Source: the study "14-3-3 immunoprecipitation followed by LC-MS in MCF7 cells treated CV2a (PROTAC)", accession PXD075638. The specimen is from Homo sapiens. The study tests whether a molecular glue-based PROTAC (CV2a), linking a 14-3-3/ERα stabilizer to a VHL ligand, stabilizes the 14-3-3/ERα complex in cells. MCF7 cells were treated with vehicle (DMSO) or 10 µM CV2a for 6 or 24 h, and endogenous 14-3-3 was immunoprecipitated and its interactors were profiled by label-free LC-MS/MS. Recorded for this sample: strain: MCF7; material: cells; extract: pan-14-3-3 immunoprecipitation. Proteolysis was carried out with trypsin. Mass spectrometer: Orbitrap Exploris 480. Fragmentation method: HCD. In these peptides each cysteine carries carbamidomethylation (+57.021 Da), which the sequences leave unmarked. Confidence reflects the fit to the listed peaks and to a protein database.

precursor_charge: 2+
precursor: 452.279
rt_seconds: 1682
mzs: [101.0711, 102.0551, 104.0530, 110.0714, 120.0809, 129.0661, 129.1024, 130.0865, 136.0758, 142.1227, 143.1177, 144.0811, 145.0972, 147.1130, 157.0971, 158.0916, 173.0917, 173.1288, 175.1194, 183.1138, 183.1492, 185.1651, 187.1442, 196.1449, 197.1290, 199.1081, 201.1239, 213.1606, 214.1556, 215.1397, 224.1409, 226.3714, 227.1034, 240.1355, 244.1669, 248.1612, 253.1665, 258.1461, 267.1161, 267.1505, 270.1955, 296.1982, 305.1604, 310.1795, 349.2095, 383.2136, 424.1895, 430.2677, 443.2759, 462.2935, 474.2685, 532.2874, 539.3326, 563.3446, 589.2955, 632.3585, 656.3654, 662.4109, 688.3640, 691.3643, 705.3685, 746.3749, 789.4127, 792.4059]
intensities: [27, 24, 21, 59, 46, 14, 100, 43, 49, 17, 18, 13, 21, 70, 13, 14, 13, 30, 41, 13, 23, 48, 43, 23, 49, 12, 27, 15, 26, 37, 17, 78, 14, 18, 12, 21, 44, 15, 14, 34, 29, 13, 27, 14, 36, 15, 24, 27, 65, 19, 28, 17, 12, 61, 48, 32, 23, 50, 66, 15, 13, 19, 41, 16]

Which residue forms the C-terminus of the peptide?
The residue is lysine (K).

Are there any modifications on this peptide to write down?
None to report.

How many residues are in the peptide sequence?
The peptide is 8 residues long.

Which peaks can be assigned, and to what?
147.11,y1 +K
248.16,y2 +T
349.21,y3 +T
462.29,y4 +I
563.34,y5 +T
662.41,y6 +V
129.10,y1-H2O
130.09,y1-NH3
224.14,b2-H2O
101.07,a1
214.16,a2
443.28,p-H2O(2+)

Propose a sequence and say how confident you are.
QLVTITTK
ID confidence: very high
Competing matches: n/a